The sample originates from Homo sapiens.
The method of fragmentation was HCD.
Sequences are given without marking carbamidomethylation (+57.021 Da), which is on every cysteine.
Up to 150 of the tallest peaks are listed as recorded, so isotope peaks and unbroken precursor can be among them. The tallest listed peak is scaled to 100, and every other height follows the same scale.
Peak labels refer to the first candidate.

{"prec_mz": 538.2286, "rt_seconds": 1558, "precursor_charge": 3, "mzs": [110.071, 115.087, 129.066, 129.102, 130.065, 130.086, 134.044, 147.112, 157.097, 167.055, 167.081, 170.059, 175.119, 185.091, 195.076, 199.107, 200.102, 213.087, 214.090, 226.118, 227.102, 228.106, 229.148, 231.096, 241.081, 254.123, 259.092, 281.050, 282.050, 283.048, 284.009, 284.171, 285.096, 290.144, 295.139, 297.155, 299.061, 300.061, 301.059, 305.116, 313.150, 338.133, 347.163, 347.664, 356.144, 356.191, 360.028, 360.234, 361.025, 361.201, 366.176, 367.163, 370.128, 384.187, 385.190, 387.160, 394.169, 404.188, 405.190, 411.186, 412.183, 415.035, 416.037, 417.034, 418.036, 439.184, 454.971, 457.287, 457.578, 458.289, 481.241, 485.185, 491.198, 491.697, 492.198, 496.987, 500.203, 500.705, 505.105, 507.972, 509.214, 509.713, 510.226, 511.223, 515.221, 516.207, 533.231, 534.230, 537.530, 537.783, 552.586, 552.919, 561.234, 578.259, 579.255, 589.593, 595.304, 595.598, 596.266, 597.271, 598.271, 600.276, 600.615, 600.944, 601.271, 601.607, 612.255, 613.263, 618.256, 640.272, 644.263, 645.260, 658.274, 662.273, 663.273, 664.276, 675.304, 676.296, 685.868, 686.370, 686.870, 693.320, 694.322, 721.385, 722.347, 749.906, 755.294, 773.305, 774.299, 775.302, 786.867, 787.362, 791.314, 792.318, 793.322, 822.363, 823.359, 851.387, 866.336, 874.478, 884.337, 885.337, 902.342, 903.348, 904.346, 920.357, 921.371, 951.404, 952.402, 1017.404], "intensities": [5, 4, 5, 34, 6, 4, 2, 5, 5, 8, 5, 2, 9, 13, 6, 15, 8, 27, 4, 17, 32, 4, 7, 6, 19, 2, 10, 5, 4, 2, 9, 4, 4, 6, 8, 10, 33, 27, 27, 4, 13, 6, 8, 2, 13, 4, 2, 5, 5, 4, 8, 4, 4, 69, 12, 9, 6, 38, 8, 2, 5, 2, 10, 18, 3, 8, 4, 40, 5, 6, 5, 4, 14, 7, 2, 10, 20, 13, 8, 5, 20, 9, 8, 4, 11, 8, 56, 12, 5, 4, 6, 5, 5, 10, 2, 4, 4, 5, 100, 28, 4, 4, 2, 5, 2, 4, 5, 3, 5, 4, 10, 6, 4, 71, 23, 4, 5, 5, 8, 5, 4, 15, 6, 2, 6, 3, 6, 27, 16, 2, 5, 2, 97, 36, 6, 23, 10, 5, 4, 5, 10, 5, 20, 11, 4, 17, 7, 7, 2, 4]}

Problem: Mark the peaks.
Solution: 134.04 is y1, 290.14 is y2, 404.19 is y3, 533.23 is y4, 662.27 is y5, 791.31 is y6, 920.36 is y7, 1017.40 is y8, 509.21 is y13^3, 185.09 is b2, 313.15 is b3, 384.19 is b4, 481.24 is b5, 596.27 is b6, 693.32 is b7, 822.36 is b8, 951.40 is b9, 387.16 is y3-NH3, 515.22 is y4-H2O, 516.21 is y4-NH3, 644.26 is y5-H2O, 773.31 is y6-H2O, 902.34 is y7-H2O, 500.20 is y8-H2O^2, 167.08 is b2-H2O, 295.14 is b3-H2O, 366.18 is b4-H2O, 367.16 is b4-NH3, 578.26 is b6-H2O, 675.30 is b7-H2O, 676.30 is b7-NH3, 157.10 is a2, 356.19 is a4, 199.11 is internal-PE-CO, 200.10 is internal-QA, 213.09 is internal-PD, 226.12 is internal-PQ, 227.10 is internal-PE, 231.10 is internal-EE-CO, 241.08 is internal-EE-H2O, 259.09 is internal-EE, 297.16 is internal-PQA, 338.13 is internal-PEE-H2O, 356.14 is internal-PEE, 412.18 is internal-QAPD, 439.18 is internal-PDPE, 485.19 is internal-PEEE, 214.09 is internal-PD+i, 228.11 is internal-PE+i, 385.19 is b4+i, 405.19 is y3+i, 500.71 is y8-H2O^2+i, 534.23 is y4+i, 597.27 is b6+i, 598.27 is b6+2i, 663.27 is y5+i, 664.28 is y5+2i, 694.32 is b7+i, 792.32 is y6+i, 793.32 is y6+2i, 823.36 is b8+i, 903.35 is y7-H2O+i, 904.35 is y7-H2O+2i, 952.40 is b9+i

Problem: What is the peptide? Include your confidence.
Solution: SPQAPDPEEEENRD
Est. probability: 0.95